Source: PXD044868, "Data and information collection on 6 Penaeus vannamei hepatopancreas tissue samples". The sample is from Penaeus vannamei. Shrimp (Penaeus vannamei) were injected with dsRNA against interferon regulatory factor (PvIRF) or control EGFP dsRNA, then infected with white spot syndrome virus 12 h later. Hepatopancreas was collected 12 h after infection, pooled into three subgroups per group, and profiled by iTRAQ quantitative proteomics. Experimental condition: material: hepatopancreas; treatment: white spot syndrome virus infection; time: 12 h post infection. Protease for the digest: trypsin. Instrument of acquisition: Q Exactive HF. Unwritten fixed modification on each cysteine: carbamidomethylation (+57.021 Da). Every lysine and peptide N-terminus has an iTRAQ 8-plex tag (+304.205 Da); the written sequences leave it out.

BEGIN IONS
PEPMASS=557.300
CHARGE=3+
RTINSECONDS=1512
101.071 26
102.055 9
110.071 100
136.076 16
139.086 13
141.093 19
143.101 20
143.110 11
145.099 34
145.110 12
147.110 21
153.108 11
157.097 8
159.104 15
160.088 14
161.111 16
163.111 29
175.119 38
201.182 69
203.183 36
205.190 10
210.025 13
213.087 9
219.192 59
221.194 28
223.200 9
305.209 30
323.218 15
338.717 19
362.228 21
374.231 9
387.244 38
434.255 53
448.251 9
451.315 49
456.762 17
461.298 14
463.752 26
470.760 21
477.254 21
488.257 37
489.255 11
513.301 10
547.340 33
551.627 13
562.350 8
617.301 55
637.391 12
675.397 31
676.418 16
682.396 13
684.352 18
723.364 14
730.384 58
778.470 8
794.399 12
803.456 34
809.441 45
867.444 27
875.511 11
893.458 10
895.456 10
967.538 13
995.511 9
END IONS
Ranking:
#1 ELQQHLEGQQR, 0.99
Chemical formula: C63[13C]7H116N23[15N]O23 | Calculated mass: 1668.8850 Da | Matched intensity: 36% | Bonds covered: 8 of 10 | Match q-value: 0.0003 | Source protein: Uso1p (C7M84_010184, A0A423T4T4) | Protein's organism: Penaeus vannamei | Residues the ladder does not order: G8-Q10
Peak annotations: 175.119 [y1 +R], 488.257 [y4 +GQQ], 617.301 [y5 +E], 730.384 [y6 +L], 867.444 [y7 +H], 995.511 [y8 +Q], 434.255 [b1 +E], 547.340 [b2 +L], 675.397 [b3 +Q], 803.456 [b4 +Q], 470.760 [b5++ +H], 551.627 [parent-NH3+++], 101.071 [imm(Q)], 102.055 [imm(E)], 110.071 [imm(H)]